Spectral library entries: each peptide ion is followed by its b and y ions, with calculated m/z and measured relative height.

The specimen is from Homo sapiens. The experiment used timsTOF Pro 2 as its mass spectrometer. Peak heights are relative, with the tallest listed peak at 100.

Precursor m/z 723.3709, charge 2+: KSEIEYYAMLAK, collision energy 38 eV
218.150/27 [y2+],331.234/57 [y3+],345.177/75 [b3+],458.261/35 [b4+],462.274/78 [y4+],
533.312/61 [y5+],587.304/19 [b5+],696.375/67 [y6+],750.367/46 [b6+],859.438/21 [y7+],
913.430/58 [b7+],984.467/83 [b8+],988.481/59 [y8+],1101.565/24 [y9+],1115.508/100 [b9+],
1228.592/59 [b10+],1230.608/19 [y10+],1299.629/9 [b11+],1317.640/83 [y11+]

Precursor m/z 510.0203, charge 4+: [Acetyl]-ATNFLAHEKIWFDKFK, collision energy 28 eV
294.181/68 [y2+],422.276/23 [y3+],537.303/85 [y4+],684.372/40 [y5+],689.369/19 [y10++],
724.888/64 [y11++],870.451/51 [y6+],872.446/100 [b14++],983.535/74 [y7+]

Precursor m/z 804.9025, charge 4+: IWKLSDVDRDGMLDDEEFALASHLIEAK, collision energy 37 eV
347.193/100 [y3+],491.290/55 [y9++],541.350/22 [b4+],710.420/69 [y6+],797.452/20 [y7+],
822.906/96 [b14++],868.489/43 [y8+],981.573/51 [y9+],1052.610/22 [y10+]

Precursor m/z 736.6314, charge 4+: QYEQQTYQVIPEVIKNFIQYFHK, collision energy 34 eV
284.172/20 [y2+],292.129/31 [b2+],421.172/46 [b3+],431.240/7 [y3+],548.782/28 [y8++],
549.230/15 [b4+],594.303/15 [y4+],612.830/40 [y9++],677.289/26 [b5+],718.906/49 [y11++],
722.362/17 [y5+],778.337/25 [b6+],783.427/8 [y12++],831.954/100 [y13++],835.446/18 [y6+],
888.496/19 [y14++],938.030/22 [y15++],941.400/16 [b7+],982.515/15 [y7+],1002.059/35 [y16++],
1069.458/23 [b8+],1096.557/7 [y8+],1168.527/7 [b9+],1224.652/7 [y9+],1662.900/8 [y13+]

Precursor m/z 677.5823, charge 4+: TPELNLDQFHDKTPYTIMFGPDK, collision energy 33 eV
262.140/12 [y2+],328.150/81 [b3+],359.193/48 [y3+],416.214/89 [y4+],441.234/13 [b4+],
536.263/49 [y9++],555.277/12 [b5+],563.282/100 [y5+],584.789/39 [y10++],635.313/44 [y11++],
668.361/13 [b6+],694.323/69 [y6+],719.852/68 [b12++],756.874/46 [y13++],783.388/43 [b7+],
807.407/49 [y7+],900.434/83 [b15++],908.455/24 [y8+],1071.518/69 [y9+],1077.022/12 [y18++],
1134.044/38 [y19++]

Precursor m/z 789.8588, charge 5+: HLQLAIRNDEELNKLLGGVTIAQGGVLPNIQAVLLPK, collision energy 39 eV
244.166/51 [y2+],251.150/32 [b2+],470.334/54 [y4+],492.293/71 [b4+],531.296/14 [b9++],
546.842/79 [y10++],569.402/28 [y5+],603.384/100 [y11++],640.439/27 [y6+],716.881/53 [b12++],
768.498/27 [y7+],773.902/90 [b13++],832.515/55 [b7+],837.950/73 [b14++],881.582/31 [y8+],
894.492/31 [b15++],916.554/37 [y18++],946.558/31 [b8+],979.545/15 [b17++],995.625/29 [y9+],
1057.589/78 [b19++],1092.678/15 [y10+],1108.113/65 [b20++],1164.655/40 [b21++],1200.174/13 [b22++],
1205.762/60 [y11+],1264.203/54 [b23++],1321.225/17 [b25++],1427.301/13 [b27++],1432.754/13 [b12+]

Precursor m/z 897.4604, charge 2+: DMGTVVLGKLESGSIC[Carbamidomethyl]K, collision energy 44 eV
307.143/100 [y2+],405.144/44 [b4+],504.212/15 [b5+],564.281/69 [y5+],603.281/44 [b6+],
651.313/43 [y6+],716.365/29 [b7+],773.386/18 [b8+],780.356/16 [y7+],893.440/84 [y8+],
1014.565/25 [b10+],1021.535/38 [y9+],1078.556/94 [y10+],1143.608/18 [b11+],1191.640/29 [y11+],
1230.640/16 [b12+],1290.709/16 [y12+],1374.693/18 [b14+],1389.777/49 [y13+]

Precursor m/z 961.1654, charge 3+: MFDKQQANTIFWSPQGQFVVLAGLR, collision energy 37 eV
279.116/47 [b2+],345.224/27 [y3+],416.262/68 [y4+],529.346/30 [y5+],532.745/100 [b9++],
589.287/41 [b10++],628.414/12 [y6+],642.875/84 [y12++],650.297/30 [b5+],662.821/30 [b11++],
686.391/73 [y13++],727.482/27 [y7+],755.861/57 [b12++],778.355/32 [b6+],799.377/70 [b13++],
852.965/47 [y15++],874.551/83 [y8+],909.507/37 [y16++],911.933/49 [b15++],940.443/28 [b16++],
1002.609/12 [y9+],1017.052/43 [y18++],1059.631/67 [y10+],1064.483/14 [b9+],1116.600/30 [y20++],
1177.075/12 [b20++],1177.567/16 [b10+],1180.629/38 [y21++],1187.690/32 [y11+],1284.742/59 [y12+],
1324.635/30 [b11+],1371.774/31 [y13+],1557.854/14 [y14+],1597.747/44 [b13+]

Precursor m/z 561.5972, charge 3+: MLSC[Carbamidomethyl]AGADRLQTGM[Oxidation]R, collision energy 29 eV
245.132/47 [b2+],439.237/33 [y7++],492.194/9 [b4+],496.751/20 [y8++],532.269/37 [y9++],
560.780/56 [y10++],596.299/27 [y11++],602.284/19 [b11++],608.282/9 [y5+],676.314/43 [y12++],
681.319/25 [b13++],719.830/100 [y13++],721.366/34 [y6+],776.372/58 [y14++]